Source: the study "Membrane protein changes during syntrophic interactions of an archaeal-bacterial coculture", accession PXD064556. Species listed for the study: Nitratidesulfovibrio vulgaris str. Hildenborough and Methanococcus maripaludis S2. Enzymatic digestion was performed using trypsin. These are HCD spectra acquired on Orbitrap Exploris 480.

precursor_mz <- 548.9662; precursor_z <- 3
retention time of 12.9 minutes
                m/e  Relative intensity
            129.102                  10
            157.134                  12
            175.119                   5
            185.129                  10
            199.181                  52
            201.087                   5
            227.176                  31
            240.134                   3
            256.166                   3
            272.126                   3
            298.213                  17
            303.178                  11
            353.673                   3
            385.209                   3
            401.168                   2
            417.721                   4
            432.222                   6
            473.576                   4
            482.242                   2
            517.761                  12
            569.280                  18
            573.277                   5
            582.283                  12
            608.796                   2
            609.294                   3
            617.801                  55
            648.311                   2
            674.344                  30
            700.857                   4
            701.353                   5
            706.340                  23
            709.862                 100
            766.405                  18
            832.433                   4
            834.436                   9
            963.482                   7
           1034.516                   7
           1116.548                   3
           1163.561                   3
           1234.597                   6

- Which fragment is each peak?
  709.862 [y(12)^2+]; 617.801 [y(10)^2+]; 199.181 [a(2)]; 227.176 [b(2)]; 674.344 [y(11)^2+]; 706.340 [y(5)]; 569.280 [y(4)]; 766.405 [y(13)^2+]; 298.213 [b(3)]; 157.134 [int. LA-CO]; 517.761 [y(8)^2+]; 582.283 [y(9)^2+]; 303.178 [y(2)]; 185.129 [int. LA]; 834.436 [y(6)]; 1034.516 [y(8)]; 963.482 [y(7)]; 1234.597 [y(10)]; 432.222 [y(3)]; 701.353 [y(12)-NH3^2+]; 573.277 [y(9)-H2O^2+]; 175.119 [y(1)]; 201.087 [int. AE]; 417.721 [y(6)^2+]; 700.857 [y(12)-H2O^2+]; 473.576 [y(12)^3+]; 272.126 [int. AEA]; 1163.561 [y(9)]; 385.209 [int. AIAE]; 256.166 [int. AIA]; 609.294 [y(10)-NH3^2+]; 353.673 [y(5)^2+]; 482.242 [y(7)^2+]; 401.168 [int. AEAE]; 608.796 [y(10)-H2O^2+]

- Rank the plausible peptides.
  LLAIAEAEKHHEQR
Assignment confidence: confident, 99%